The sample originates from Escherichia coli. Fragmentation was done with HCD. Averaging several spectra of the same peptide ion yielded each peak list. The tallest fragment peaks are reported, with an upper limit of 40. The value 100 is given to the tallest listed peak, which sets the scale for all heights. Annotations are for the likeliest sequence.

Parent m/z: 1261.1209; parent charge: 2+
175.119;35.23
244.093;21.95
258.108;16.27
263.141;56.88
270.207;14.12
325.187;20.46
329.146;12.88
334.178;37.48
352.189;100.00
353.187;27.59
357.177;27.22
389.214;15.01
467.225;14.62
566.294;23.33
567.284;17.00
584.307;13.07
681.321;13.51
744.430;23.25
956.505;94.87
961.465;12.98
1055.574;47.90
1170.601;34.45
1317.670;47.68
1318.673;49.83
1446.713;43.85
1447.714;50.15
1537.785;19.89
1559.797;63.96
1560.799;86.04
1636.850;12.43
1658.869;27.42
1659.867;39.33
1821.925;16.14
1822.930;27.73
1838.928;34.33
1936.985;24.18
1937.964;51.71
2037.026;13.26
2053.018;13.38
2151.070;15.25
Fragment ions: y1 +R = 175.119; y3 +VD = 389.214; y6 +ELI = 744.430; y8 +PD = 956.505; y9 +V = 1055.574; y10 +D = 1170.601; y11 +F = 1317.670; y12 +E = 1446.713; y13 +L = 1559.797; y14 +V = 1658.869; y15 +Y = 1821.925; b3 +EAG = 258.108; int(YV) = 263.141; int(AGIN(+0.98)) = 357.177; y11 iso1 = 1318.673; y12 iso1 = 1447.714; y13 iso1 = 1560.799; y14 iso1 = 1659.867; y15 iso1 = 1822.930
Matches:
1) EAGIN(+0.98)VDYVLEFDVPDELIVDR - 99%
Elemental formula: C113H173N25O40
Matched intensity: 61%
Species: Escherichia coli
Residues the ladder does not order: E1-G3, I4-D7, P15-D16, E17-I19, V20-D21